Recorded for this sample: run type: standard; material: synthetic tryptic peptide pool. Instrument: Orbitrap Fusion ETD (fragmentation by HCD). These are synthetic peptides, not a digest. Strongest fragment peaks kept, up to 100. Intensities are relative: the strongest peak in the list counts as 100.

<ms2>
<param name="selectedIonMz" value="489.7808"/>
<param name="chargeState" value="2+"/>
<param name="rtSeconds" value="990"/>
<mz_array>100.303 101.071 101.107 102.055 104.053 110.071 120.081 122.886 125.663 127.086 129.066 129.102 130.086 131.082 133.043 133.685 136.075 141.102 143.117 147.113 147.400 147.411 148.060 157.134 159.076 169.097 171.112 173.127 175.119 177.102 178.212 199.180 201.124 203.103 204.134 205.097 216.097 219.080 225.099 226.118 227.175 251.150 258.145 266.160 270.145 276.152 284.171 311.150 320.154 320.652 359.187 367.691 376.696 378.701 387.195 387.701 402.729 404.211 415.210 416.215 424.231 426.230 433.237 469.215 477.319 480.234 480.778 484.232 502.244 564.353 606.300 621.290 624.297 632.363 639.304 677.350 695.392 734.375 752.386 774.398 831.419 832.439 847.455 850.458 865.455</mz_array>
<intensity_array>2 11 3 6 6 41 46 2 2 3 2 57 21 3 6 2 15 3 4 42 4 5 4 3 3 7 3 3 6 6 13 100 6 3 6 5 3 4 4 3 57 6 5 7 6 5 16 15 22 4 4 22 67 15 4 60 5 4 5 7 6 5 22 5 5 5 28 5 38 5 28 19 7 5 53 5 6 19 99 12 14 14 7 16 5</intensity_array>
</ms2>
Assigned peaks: y1 +K at 147.113; y2 +H at 284.171; y3 +M at 415.210; y4 +S at 502.244; y5 +H at 639.304; y5(2+) at 320.154; y6 +L at 752.386; y6(2+) at 376.696; y7(2+) +I at 433.237; b2 +II at 227.175; b4 +LH at 477.319; b5 +S at 564.353; b6 +M at 695.392; b7 +H at 832.439; y1-H2O at 129.102; y1-NH3 at 130.086; y2-H2O at 266.160; y4-H2O at 484.232; y5-H2O at 621.290; y5-H2O(2+) at 311.150; y6-H2O at 734.375; y6-H2O(2+) at 367.691; y7-H2O at 847.455; y7-H2O(2+) at 424.231; a2 at 199.180; p-H2O(2+) at 480.778; int. SM at 219.080; int. HS at 225.099; int. LH at 251.150; int. LHSM at 469.215; immonium K at 101.107; immonium M at 104.053; immonium H at 110.071; y5(2+)+i at 320.652
Proposed sequence: IILHSMHK
Estimated probability: 0.80
Other contenders: LILHSMHK (0.20)
Leucine and isoleucine cannot be told apart here.